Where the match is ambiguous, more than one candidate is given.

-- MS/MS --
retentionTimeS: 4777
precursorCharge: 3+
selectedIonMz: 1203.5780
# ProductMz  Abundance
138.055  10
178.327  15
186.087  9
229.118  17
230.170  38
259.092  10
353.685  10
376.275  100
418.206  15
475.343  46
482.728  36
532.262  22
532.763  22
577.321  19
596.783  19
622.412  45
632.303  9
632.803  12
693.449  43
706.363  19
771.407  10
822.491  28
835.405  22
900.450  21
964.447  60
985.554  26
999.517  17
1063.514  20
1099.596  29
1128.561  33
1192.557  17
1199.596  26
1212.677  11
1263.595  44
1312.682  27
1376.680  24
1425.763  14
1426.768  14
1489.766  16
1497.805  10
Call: (+229.16)-M(+15.99)K(+72.02)EEEVEALLAGQEDSNGC(+45.99)INYEAFVK(+229.16)
Confidence: favoured
Peaks accounted for:
y1: 376.275
b5: 964.447
y2: 475.343
y3: 622.412
b8: 1263.595
y4: 693.449
whole tag: 230.170
b5^2: 482.728
b7-CH4SO: 1128.561
y7: 1099.596
y5: 822.491
b9-CH4SO: 1312.682
b8-CH4SO: 1199.596
y6: 985.554
b9: 1376.680
b4: 835.405
b6^2 iso1: 532.763
b6^2: 532.262
b5-CH4SO: 900.450
b6: 1063.514
b7^2: 596.783
b3: 706.363
b2: 577.321
b7: 1192.557
internal EV: 229.118
b6-CH4SO: 999.517
b10: 1489.766
b4^2: 418.206
b10-CH4SO iso1: 1426.768
b10-CH4SO: 1425.763
b8^2 iso1: 632.803
y8: 1212.677
b4-CH4SO: 771.407
b3^2: 353.685
internal EE: 259.092
b8^2: 632.303
internal GQ: 186.087

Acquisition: Sample species: Mus musculus. The enzyme used for digestion was trypsin. MS used: Orbitrap Fusion Lumos.